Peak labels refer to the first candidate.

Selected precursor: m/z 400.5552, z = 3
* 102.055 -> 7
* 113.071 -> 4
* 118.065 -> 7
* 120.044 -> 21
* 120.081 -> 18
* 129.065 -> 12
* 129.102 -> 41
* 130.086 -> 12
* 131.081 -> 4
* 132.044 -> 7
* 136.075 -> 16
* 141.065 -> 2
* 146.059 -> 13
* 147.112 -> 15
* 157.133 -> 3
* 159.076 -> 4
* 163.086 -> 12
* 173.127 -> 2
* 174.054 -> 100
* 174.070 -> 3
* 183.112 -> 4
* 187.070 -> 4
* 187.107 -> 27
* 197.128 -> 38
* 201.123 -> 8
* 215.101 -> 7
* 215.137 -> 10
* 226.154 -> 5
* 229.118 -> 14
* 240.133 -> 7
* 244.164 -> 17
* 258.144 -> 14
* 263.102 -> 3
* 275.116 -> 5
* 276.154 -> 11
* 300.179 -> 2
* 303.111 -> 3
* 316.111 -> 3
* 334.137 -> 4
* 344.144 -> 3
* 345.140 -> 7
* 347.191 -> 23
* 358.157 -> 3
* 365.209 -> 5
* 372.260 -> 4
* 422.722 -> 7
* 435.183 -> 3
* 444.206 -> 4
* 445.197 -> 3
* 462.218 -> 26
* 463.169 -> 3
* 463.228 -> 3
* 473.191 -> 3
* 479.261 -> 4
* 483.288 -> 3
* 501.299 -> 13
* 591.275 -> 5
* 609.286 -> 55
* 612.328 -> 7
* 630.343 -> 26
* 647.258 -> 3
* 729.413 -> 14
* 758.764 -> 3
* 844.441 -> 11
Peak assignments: a1 = 102.06, y1-H2O = 129.10, y1-NH3 = 130.09, y1 = 147.11, a2 = 215.14, y2-H2O = 226.15, y2 = 244.16, internal DVE = 344.14, internal VEE = 358.16, y6++ = 365.21, y3 = 372.26, y7++ = 422.72, y8++ = 479.26, y4-H2O = 483.29, y4 = 501.30, y5-H2O = 612.33, y5 = 630.34, y6 = 729.41, y7 = 844.44
Best hit: EILDVEEKPK
Conf.: high, 99%
Modifications: none; Mass error: -0.6 ppm; Explained intensity: 28%; Cleavages seen: 8 of 9; Organism: Blautia producta; Order taken from the database: E1-I2

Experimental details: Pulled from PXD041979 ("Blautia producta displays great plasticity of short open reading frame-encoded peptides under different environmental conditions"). Sample organism: Blautia producta ATCC 27340 = DSM 2950. Recorded for this sample: strain: DSM 2950; genome: CP039126; material: cells; time: exponential phase; medium: YCFA; extract: low-molecular-weight fraction, basic depletion (ACN/TEAB). Enzymatic digestion was performed using trypsin. The experiment used HCD for fragmentation.